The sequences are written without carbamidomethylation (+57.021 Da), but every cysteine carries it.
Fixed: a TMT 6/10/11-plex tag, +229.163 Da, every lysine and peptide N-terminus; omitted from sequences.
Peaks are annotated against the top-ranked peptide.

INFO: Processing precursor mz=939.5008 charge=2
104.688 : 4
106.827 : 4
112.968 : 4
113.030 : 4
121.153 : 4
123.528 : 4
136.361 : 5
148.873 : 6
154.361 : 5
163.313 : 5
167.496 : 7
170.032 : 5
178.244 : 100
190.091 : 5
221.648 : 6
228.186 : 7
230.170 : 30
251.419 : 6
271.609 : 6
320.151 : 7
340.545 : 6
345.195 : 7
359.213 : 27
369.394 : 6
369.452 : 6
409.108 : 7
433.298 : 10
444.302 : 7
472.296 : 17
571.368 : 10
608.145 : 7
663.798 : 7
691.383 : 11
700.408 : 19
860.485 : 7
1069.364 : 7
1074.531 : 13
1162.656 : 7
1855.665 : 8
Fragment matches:
- 433.298: y2+ +GK
- 691.383: y4+ +EE
- 359.213: b1+ +E
- 472.296: b2+ +I
- 571.368: b3+ +V
- 700.408: b4+ +E
- 1074.531: b7+ +MNE
- 444.302: a2+
- 230.170: intact tag
Peptide candidates:
1. EIVEMNEIEEGK [0.99]
Molecular formula: C75[13C]8H138N16[15N]2O28S; Calculated mass: 1876.9858 Da; Mass error: +0.7 ppm; Share of listed intensity explained: 35%; Cleavages seen: 7 of 11; From protein: STE20-like serine/threonine-protein kinase (SLK, Q9H2G2); Residues: 604-615; Taxon: Homo sapiens; Measured neutral mass: 1876.987 Da

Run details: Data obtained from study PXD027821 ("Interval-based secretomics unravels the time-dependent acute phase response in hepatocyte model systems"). Material from Homo sapiens was analysed. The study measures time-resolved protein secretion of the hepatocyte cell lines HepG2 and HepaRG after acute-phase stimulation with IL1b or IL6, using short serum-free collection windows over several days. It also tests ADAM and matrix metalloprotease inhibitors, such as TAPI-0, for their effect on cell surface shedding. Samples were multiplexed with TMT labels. Secretomes dried, processed by SP3, digested with trypsin/LysC, TMT-labelled, pooled, high-pH reversed-phase fractionated into 8 fractions; nanoLC C18 50 cm, DDA on Q Exactive Plus or Orbitrap Fusion Lumos. Recorded for this sample: material: secretome (cell culture supernatant). The sample was digested using trypsin.